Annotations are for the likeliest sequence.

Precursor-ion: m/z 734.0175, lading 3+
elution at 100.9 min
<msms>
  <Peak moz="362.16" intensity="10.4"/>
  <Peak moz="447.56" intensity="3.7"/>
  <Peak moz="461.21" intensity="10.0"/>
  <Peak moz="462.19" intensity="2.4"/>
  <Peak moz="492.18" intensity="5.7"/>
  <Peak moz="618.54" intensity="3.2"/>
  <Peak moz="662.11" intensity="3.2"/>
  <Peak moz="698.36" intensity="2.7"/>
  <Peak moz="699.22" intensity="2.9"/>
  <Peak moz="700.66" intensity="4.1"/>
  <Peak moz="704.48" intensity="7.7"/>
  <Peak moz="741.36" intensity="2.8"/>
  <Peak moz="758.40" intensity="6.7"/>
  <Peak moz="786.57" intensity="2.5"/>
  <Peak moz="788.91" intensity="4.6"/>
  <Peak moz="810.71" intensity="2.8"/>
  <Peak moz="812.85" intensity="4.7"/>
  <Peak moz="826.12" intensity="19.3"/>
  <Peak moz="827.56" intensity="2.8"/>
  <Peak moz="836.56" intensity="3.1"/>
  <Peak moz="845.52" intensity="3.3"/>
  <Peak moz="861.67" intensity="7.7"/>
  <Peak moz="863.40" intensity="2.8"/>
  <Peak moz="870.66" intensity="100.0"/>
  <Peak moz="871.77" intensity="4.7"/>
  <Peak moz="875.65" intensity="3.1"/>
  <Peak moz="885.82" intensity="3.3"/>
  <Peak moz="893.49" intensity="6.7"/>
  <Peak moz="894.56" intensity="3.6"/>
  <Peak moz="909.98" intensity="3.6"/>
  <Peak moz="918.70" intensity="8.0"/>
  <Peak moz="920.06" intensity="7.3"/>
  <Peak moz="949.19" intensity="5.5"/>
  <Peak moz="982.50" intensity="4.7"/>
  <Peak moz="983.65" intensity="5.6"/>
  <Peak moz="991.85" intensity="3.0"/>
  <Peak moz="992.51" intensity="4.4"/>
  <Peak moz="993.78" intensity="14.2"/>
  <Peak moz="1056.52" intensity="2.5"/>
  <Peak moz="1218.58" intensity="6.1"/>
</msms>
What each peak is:
mz,ion
982.50,y9
786.57,y15^2+
870.66,y17^2+
920.06,y18^2+
993.78,y19^2+
362.16,b3
461.21,b4
1218.58,b12
918.70,b18^2+
462.19,b4 isotope
Best hit: DVFVPAGNTGMEPGKTSFFQA [good]
Calculated monoisotopic mass: 2199.0307 Da | Share of listed intensity explained: 54% | Cleavages seen: 6 of 20 | From protein: Large ribosomal subunit protein uL10 (rpp0, O74864) | Termini: one end was not made by the enzyme

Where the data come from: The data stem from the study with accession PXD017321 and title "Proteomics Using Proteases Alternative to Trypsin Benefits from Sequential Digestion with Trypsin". Sampled organism(s): Schizosaccharomyces pombe OY26. The mass spectrometer used was LTQ Orbitrap Elite, with CID as the fragmentation method. MS2 resolution: low (0.5 m/z tolerance).